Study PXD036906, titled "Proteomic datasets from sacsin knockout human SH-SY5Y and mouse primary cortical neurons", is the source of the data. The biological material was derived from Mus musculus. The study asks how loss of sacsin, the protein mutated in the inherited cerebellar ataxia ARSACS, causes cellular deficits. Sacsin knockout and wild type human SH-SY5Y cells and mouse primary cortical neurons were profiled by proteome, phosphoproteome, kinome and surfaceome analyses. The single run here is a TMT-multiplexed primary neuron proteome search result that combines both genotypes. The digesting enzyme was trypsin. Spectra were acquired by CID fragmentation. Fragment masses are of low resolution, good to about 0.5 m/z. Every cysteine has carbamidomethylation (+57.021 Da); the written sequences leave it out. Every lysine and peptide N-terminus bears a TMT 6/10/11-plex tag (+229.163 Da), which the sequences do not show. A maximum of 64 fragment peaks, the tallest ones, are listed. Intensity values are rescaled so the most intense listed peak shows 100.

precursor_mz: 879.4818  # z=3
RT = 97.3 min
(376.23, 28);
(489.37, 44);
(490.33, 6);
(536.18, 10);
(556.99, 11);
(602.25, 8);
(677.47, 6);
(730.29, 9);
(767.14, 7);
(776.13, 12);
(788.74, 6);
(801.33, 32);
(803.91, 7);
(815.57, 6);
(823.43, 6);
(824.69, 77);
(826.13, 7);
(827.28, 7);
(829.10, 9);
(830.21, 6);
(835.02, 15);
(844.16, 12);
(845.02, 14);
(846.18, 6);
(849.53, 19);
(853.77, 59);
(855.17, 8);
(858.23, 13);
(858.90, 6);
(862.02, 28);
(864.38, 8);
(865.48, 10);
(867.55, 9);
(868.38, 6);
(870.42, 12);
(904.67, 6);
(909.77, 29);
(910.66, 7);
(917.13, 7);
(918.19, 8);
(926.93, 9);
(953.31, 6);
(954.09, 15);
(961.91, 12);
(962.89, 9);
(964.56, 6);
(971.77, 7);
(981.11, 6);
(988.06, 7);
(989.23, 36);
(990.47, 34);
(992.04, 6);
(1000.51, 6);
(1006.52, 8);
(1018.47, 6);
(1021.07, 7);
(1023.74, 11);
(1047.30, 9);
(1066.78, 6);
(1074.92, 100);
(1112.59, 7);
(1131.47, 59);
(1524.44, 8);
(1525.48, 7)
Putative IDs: {"NGSLLDCPPPEDPTIAQLLK": "99%"}
Modifications: only the fixed ones; Calculated monoisotopic mass: 2635.4297 Da; Bond coverage: 11 of 19; From protein: Phosphoinositide 3-kinase regulatory subunit 4 (Pik3r4, Q8VD65); Species: Mus musculus; Observed mass: 2635.424 Da
What each peak is: 376.23: y1; 489.37: y2; 602.25: y3; 730.29: y4; 801.33: y5; 1112.59: y8; 556.99: y8(2+); 776.13: y12(2+); 824.69: y13(2+); 904.67: y14(2+); 961.91: y15(2+); 989.23: b7; 1524.44: b12; 862.02: b14(2+); 954.09: b16(2+); 1131.47: b19(2+); 815.57: y13-H2O(2+); 1074.92: y17(2+) or b18(2+); 490.33: y2 13C; 1525.48: b12 13C